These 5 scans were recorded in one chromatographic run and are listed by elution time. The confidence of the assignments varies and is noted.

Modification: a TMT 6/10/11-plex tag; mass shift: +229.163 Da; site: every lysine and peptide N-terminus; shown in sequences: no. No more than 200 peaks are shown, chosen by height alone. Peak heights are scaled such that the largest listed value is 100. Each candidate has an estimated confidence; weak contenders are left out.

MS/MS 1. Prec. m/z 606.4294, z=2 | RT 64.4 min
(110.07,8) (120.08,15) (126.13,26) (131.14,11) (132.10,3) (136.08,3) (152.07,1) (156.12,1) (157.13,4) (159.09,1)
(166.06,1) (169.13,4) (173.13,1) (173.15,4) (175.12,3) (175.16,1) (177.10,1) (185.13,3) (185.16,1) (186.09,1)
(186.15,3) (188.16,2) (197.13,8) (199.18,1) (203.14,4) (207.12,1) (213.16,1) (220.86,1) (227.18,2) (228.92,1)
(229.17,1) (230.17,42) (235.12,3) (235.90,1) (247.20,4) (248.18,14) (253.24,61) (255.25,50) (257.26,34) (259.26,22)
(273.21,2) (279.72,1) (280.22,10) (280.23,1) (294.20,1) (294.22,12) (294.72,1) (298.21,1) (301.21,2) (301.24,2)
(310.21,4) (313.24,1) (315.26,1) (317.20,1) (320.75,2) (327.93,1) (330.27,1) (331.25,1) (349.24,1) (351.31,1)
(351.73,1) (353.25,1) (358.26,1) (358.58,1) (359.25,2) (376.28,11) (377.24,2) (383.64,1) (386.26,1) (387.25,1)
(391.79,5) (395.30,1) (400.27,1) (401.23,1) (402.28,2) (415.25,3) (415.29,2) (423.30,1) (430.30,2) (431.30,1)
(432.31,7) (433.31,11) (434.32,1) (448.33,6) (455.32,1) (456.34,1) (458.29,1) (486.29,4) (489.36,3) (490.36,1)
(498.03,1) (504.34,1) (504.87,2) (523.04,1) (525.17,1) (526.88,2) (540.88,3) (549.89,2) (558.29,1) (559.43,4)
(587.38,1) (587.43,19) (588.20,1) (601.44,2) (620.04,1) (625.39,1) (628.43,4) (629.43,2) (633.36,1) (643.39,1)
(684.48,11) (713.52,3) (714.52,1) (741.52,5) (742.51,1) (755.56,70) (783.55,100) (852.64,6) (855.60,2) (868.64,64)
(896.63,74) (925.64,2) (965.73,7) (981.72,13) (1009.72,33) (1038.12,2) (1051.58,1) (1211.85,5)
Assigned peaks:
b3	783.55
b4	896.63
a3	755.56
a4	868.64
intact tag	230.17
b5	1009.72
reporter	126.13
b1	587.43
a5	981.72
b2	684.48
reporter	131.14
precursor	1211.85
a1	559.43
y2	203.14
internal PVI	310.21
y1	132.10
y2-H2O	185.13
b6^2	540.88
internal PVIL	423.30
y3-H2O	298.21
Best candidate: KPVILAL - 95%
Monoisotopic mass: 1210.8419 Da
Explained intensity: 54%
Measured neutral mass: 1210.844 Da
Order not shown by the fragments: none

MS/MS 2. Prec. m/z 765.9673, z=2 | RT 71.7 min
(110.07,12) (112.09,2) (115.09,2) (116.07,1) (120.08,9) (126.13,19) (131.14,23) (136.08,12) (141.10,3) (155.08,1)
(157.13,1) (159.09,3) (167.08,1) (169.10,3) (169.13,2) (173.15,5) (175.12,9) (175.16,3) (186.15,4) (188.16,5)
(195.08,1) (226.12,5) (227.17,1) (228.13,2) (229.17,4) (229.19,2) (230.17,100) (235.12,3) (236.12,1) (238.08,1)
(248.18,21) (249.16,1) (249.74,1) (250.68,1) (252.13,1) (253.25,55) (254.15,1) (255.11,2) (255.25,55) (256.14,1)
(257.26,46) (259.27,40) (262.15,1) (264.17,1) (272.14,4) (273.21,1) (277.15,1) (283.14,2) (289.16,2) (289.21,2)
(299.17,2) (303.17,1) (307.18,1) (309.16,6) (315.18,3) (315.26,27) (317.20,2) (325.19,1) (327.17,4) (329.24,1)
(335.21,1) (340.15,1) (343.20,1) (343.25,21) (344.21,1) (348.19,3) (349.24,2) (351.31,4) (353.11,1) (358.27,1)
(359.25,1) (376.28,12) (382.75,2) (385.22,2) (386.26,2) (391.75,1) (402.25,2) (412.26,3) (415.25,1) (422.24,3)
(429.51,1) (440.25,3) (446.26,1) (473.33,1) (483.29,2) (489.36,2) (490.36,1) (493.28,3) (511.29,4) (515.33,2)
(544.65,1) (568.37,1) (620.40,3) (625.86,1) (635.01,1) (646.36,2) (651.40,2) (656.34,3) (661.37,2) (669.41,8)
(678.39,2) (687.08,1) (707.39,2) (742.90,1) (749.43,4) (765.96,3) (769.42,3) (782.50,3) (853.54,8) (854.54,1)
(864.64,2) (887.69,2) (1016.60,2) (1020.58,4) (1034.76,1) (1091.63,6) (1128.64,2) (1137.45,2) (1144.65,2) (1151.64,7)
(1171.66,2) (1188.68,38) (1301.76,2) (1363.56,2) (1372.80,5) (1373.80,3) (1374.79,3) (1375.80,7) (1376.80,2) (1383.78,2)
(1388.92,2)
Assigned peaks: no ion series assigned
Best candidate: no peptide assigned
Measured neutral mass: 1529.920 Da

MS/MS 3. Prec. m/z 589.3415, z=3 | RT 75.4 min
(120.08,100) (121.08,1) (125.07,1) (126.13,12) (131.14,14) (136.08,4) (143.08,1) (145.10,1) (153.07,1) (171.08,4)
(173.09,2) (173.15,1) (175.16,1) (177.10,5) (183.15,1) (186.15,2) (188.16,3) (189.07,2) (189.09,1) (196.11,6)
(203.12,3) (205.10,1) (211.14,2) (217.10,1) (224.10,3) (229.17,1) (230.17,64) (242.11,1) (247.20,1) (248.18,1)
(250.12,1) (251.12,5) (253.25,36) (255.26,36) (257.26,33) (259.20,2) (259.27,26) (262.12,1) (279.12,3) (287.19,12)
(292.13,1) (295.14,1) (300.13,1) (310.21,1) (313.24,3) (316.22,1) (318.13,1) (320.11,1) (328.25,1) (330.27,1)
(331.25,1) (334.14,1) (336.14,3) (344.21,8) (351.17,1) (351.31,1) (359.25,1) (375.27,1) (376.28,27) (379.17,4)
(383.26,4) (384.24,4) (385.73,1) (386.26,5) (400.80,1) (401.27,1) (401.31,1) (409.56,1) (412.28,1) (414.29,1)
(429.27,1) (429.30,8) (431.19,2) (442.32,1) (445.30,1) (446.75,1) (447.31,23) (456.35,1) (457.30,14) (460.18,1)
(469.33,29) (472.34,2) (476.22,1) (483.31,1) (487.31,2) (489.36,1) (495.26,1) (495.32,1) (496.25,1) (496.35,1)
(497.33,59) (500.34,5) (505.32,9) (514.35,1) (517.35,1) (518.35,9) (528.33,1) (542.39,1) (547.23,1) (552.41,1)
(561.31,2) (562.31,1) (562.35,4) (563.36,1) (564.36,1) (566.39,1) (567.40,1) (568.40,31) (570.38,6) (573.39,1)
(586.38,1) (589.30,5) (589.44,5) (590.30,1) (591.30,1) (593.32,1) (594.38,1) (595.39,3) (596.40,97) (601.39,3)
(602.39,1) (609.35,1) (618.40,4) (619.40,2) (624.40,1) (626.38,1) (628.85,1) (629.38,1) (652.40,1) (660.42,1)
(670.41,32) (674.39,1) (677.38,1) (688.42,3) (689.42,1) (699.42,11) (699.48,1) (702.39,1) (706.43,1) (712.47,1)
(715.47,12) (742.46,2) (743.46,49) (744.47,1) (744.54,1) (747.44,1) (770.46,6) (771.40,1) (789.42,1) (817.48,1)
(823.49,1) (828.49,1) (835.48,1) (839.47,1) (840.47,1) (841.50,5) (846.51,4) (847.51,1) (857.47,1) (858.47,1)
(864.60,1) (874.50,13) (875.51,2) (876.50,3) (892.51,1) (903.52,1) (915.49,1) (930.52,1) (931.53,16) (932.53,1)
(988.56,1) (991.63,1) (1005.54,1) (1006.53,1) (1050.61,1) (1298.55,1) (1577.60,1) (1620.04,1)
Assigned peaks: no ion series assigned
Best candidate: unidentified
Measured neutral mass: 1765.003 Da

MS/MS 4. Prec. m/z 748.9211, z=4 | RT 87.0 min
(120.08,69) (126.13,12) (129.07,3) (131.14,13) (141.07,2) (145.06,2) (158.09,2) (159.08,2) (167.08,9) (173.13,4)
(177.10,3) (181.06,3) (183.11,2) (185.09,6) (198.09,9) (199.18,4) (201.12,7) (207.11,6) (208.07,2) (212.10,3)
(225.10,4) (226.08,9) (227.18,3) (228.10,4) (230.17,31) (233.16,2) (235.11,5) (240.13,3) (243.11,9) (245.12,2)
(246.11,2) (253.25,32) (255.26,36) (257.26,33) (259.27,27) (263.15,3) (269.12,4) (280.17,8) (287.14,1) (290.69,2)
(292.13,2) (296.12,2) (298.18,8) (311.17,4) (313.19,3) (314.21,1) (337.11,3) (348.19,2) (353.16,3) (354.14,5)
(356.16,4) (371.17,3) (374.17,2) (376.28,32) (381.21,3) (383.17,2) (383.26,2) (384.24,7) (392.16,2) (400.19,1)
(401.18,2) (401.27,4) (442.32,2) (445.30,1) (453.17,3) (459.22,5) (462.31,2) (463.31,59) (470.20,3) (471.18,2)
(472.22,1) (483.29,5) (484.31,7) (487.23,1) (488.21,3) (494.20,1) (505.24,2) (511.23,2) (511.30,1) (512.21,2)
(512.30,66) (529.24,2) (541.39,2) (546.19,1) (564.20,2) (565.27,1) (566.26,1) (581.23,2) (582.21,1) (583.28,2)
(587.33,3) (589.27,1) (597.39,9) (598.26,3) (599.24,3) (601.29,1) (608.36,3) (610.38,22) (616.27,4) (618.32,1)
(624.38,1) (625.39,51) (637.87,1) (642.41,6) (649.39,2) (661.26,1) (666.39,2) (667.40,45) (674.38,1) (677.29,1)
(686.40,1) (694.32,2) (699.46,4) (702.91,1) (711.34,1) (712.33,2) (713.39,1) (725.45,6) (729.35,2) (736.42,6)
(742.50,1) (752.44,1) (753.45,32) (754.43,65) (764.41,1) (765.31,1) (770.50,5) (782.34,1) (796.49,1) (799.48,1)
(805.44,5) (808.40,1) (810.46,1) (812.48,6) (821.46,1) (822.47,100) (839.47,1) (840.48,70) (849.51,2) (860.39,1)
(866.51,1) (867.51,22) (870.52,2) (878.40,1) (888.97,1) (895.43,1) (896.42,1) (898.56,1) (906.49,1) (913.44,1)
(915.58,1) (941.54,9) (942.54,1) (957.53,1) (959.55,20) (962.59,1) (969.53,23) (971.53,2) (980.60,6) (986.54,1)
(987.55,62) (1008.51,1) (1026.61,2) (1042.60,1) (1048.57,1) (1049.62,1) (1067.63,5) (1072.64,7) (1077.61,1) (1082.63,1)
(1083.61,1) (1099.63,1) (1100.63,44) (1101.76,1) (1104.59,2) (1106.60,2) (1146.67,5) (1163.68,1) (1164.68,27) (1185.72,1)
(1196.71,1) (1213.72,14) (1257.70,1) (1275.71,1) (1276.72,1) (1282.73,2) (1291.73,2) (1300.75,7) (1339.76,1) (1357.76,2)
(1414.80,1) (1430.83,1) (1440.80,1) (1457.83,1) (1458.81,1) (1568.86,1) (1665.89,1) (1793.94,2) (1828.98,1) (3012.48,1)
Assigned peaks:
b6-H2O	822.47
b6	840.48
immonium F	120.08
b3	512.30
y5	754.43
b7	987.55
y2	463.31
b4	625.39
y4	667.40
b8	1100.63
b5	753.45
y1	376.28
intact tag	230.17
y9	1164.68
b7-H2O	969.53
y3	610.38
y6	867.51
a7	959.55
b9	1213.72
reporter	131.14
reporter	126.13
internal QN	243.11
a4	597.39
internal PS-H2O	167.08
internal PSL-H2O	280.17
internal PSL	298.18
a3	484.31
internal LS	201.12
b10	1300.75
b2	384.24
a8	1072.64
a6	812.48
internal SF-CO	207.11
internal PS	185.09
y7	980.60
b5-NH3	736.42
a5	725.45
y8	1067.63
y9-H2O	1146.67
internal SF	235.11
internal SGT-H2O	228.10
internal LL-CO	199.18
internal LS-CO	173.13
internal GTQ-H2O	269.12
internal QNQ	371.17
internal LL	227.18
b4-NH3	608.36
internal GT-H2O	141.07
internal SFL	348.19
internal GT	159.08
y6-H2O	849.51
internal GTQN	401.18
internal SGTQ	374.17
internal SG	145.06
internal SGT	246.11
b11	1357.76
internal LS-H2O	183.11
b10-H2O	1282.73
y4-H2O	649.39
internal SGF	292.13
internal GTQ	287.14
internal LLS	314.21
b15	1828.98
y2-H2O	445.30
internal TQNQ	472.22
y10-H2O^2	637.87
y8-H2O	1049.62
y10-NH3 13C	1276.72
b13-H2O	1568.86
a9	1185.72
y10-NH3	1275.71
b11-H2O	1339.76
b8-NH3	1083.61
b12-H2O	1440.80
b8-H2O	1082.63
y7-H2O	962.59
Best candidate: PGQLQSFLLSGTQNQPSLLSGFSK - 99%
Monoisotopic mass: 2991.6435 Da
Explained intensity: 75%
Measured neutral mass: 2991.655 Da
Order not shown by the fragments: P1-G2, T12-Q15

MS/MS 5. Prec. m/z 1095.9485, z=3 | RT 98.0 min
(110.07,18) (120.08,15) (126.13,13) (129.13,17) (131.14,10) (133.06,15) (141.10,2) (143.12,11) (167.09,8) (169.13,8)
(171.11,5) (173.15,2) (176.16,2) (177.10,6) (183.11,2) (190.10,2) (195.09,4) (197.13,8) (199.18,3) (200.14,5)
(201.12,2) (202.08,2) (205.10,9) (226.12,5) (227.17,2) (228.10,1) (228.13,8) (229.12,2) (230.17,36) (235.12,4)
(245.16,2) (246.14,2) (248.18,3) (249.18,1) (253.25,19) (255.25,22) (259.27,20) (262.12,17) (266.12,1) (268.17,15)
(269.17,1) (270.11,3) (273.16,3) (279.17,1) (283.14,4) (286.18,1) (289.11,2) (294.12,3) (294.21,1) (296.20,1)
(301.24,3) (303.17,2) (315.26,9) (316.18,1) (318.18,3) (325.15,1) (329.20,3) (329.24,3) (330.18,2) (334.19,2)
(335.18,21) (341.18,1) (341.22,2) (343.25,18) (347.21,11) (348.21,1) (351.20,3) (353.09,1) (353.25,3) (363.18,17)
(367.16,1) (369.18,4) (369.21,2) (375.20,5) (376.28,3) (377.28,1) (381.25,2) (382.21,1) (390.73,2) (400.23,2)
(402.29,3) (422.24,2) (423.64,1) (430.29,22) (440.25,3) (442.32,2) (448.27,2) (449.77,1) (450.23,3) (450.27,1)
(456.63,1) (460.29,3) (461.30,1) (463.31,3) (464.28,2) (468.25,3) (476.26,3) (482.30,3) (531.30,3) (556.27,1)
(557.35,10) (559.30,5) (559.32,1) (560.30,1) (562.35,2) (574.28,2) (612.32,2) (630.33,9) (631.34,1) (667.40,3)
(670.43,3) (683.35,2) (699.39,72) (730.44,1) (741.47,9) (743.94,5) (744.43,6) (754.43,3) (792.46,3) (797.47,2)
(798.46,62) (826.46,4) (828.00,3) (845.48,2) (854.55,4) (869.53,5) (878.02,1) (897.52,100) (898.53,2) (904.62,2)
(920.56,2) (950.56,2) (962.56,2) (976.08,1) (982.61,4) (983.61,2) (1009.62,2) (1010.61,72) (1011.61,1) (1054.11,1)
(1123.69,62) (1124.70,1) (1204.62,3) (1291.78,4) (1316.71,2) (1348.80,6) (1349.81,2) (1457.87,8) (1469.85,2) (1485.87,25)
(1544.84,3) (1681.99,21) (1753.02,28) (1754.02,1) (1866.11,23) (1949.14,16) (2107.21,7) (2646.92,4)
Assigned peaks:
b7	897.52
b8	1010.61
b5	699.39
b6	798.46
b9	1123.69
intact tag	230.17
b16	1753.02
b13	1485.87
b17	1866.11
b2	430.29
b15	1681.99
b1	343.25
immonium H	110.07
reporter	129.13
internal PAGH	363.18
internal GFG	262.12
b18-H2O	1949.14
immonium F	120.08
y1	133.06
internal PVA	268.17
reporter	126.13
internal VA-CO	143.12
reporter	131.14
a1	315.26
internal GF	205.10
internal GH-CO	167.09
y2-H2O	228.13
internal PV-CO	169.13
a13	1457.87
internal PV	197.13
b20-H2O	2107.21
b12	1348.80
internal GF-CO	177.10
internal PAGHPV	559.30
internal VA	171.11
internal PAG	226.12
a7	869.53
internal LGFG	375.20
b11	1291.78
internal GH	195.09
internal HP	235.12
internal PGDV	369.18
a2	402.29
internal LGF	318.18
internal PVAIT	482.30
y4	450.23
internal II-CO	199.18
internal PGD	270.11
internal PGDVV	468.25
internal LNL	341.22
y2-NH3	229.12
internal HPV	334.19
b12 13C	1349.81
internal PVAI	381.25
y2	246.14
internal SSN	289.11
internal SN	202.08
b7 13C	898.53
y3	303.17
internal II	227.17
internal AIT	286.18
b16 13C	1754.02
internal AGH	266.12
internal PAGHPV 13C	560.30
internal PVA 13C	269.17
b20-H2O^2	1054.11
b9 13C	1124.70
b8 13C	1011.61
Best candidate: LSPGDVVIIPAGHPVAITASSNLNLLGFGIN - 99%
Monoisotopic mass: 3284.8336 Da
Explained intensity: 74%
Measured neutral mass: 3284.824 Da
Order not shown by the fragments: P3-D5, P10-A11, P14-V15, T18-G27

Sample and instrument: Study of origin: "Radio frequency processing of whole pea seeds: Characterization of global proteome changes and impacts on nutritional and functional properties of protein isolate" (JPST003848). The sample was taken from Lathyrus oleraceus subsp. oleraceus. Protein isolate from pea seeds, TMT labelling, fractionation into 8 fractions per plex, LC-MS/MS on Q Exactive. Cleavage enzyme: trypsin. Spectra from Q Exactive.